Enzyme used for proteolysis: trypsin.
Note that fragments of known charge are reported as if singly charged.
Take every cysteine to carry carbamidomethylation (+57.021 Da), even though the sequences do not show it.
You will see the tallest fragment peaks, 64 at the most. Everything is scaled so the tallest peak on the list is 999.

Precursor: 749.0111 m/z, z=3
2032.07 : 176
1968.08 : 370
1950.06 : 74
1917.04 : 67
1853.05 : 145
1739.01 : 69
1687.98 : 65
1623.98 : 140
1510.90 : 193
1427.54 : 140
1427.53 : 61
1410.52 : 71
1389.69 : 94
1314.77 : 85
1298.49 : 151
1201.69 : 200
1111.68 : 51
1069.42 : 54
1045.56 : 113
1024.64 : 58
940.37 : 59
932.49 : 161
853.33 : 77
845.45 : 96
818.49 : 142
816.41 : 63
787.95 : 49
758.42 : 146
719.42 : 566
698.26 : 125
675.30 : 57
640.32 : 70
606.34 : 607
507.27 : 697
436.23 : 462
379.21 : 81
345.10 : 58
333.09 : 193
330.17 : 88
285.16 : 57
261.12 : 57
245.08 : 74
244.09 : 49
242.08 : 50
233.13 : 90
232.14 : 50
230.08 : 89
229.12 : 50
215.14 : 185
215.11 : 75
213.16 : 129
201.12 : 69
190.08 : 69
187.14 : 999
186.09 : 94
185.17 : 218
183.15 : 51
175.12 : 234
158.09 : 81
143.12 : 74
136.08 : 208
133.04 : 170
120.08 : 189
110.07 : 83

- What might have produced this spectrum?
  - DGCLN[Deamidated]HIEENDEVLVAGFGR (probable)

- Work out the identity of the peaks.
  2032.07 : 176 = unassigned
1968.08 : 370 = unassigned
1950.06 : 74 = unassigned
1917.04 : 67 = unassigned
1853.05 : 145 = unassigned
1739.01 : 69 = unassigned
1687.98 : 65 = unassigned
1623.98 : 140 = unassigned
1510.90 : 193 = unassigned
1427.54 : 140 = b12+
1427.53 : 61 = unassigned
1410.52 : 71 = b12-NH3+
1389.69 : 94 = unassigned
1314.77 : 85 = unassigned
1298.49 : 151 = b11+
1201.69 : 200 = unassigned
1111.68 : 51 = unassigned
1069.42 : 54 = b9+
1045.56 : 113 = unassigned
1024.64 : 58 = unassigned
940.37 : 59 = b8+
932.49 : 161 = unassigned
853.33 : 77 = unassigned
845.45 : 96 = unassigned
818.49 : 142 = y8+
816.41 : 63 = unassigned
787.95 : 49 = unassigned
758.42 : 146 = unassigned
719.42 : 566 = y7+
698.26 : 125 = b6+
675.30 : 57 = unassigned
640.32 : 70 = unassigned
606.34 : 607 = y6+
507.27 : 697 = y5+
436.23 : 462 = y4+
379.21 : 81 = y3+
345.10 : 58 = unassigned
333.09 : 193 = b3+
330.17 : 88 = unassigned
285.16 : 57 = unassigned
261.12 : 57 = unassigned
245.08 : 74 = int(DE)
244.09 : 49 = int(EN)
242.08 : 50 = unassigned
233.13 : 90 = unassigned
232.14 : 50 = y2+
230.08 : 89 = int(ND)
229.12 : 50 = int(LN[Deamidated])
215.14 : 185 = unassigned
215.11 : 75 = y2-NH3+
213.16 : 129 = int(VL)
201.12 : 69 = int(LN[Deamidated]-CO)
190.08 : 69 = unassigned
187.14 : 999 = unassigned
186.09 : 94 = unassigned
185.17 : 218 = int(VL-CO)
183.15 : 51 = unassigned
175.12 : 234 = y1+
158.09 : 81 = y1-NH3+
143.12 : 74 = unassigned
136.08 : 208 = unassigned
133.04 : 170 = Imm-C(cam)
120.08 : 189 = Imm-F
110.07 : 83 = Imm-H

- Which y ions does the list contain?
  y1, y2, y3, y4, y5, y6, y7 and y8.